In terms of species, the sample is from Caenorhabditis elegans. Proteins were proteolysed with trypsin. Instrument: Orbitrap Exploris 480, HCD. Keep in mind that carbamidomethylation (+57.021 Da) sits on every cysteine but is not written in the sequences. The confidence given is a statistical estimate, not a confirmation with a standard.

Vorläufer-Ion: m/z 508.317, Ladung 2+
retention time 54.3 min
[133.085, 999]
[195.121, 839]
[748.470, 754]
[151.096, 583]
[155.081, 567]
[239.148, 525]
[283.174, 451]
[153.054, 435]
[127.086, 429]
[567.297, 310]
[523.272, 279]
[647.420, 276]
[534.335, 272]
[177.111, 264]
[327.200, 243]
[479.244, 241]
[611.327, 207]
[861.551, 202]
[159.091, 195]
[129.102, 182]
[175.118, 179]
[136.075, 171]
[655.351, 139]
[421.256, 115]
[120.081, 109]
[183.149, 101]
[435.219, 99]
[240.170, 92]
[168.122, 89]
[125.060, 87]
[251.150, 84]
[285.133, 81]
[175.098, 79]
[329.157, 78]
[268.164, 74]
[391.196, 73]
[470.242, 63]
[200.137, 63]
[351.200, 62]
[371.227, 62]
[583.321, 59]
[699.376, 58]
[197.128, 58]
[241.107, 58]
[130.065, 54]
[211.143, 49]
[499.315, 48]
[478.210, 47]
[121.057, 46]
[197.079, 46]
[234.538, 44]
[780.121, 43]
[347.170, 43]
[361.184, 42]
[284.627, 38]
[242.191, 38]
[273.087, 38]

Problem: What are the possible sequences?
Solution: GPITILFVR (prob. 99%)

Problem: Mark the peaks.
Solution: 748.470 -> y6 | 155.081 -> b2 | 127.086 -> a2 | 647.420 -> y5 | 534.335 -> y4 | 861.551 -> y7 | 175.118 -> y1 | 421.256 -> y3 | 120.081 -> imm(F) | 240.170 -> a3 | 268.164 -> b3 | 351.200 -> b4-H2O | 499.315 -> precursor-H2O 2+

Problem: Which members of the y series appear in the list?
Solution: y1, y3, y4, y5, y6 and y7.